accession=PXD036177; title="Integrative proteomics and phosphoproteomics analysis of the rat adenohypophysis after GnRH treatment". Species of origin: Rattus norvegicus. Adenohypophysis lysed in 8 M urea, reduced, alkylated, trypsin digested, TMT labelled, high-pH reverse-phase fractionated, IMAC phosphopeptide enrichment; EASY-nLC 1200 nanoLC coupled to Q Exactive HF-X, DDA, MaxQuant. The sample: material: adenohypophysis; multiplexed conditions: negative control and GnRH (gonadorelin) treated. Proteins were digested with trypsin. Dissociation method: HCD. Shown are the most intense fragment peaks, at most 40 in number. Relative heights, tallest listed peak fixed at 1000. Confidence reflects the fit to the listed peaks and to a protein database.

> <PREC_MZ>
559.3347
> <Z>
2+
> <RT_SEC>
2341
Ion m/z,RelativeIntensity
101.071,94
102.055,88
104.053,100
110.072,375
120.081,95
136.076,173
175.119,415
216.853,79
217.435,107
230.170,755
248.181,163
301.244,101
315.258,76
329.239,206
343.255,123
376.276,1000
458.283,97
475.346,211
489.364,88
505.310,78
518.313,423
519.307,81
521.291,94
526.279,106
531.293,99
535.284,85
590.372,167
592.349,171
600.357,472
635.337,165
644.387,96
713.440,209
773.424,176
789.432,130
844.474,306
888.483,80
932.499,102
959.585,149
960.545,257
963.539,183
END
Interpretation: (tmt)-VVGDLMVR 98%
Modified residues: a TMT 6/10/11-plex tag on the N-terminus
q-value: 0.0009
Species: Rattus norvegicus
Measured neutral mass: 1116.655 Da
Order not fixed by the main ion series: V2-D4
Marked peaks: [(175.119, "y1"), (518.313, "y4"), (789.432, "y7"), (329.239, "b1"), (600.357, "b4"), (713.440, "b5"), (844.474, "b6"), (301.244, "a1"), (104.053, "immonium M"), (230.170, "cleaved tag")]